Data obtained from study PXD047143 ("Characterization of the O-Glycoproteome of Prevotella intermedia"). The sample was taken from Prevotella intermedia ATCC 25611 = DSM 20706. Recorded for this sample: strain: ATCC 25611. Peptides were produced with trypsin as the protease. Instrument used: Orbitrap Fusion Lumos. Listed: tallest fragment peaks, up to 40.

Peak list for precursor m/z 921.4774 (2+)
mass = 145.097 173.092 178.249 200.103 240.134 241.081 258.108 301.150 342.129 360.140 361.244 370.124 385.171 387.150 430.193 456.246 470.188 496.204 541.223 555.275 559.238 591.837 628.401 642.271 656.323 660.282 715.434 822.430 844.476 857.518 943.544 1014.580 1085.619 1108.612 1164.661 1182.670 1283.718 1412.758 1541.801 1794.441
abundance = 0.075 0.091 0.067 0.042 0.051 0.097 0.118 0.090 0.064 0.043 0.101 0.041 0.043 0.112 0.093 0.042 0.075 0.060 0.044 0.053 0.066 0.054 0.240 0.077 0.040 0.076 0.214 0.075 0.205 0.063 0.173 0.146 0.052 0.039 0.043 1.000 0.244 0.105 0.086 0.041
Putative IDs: not identified
Precursor neutral mass: 1840.940 Da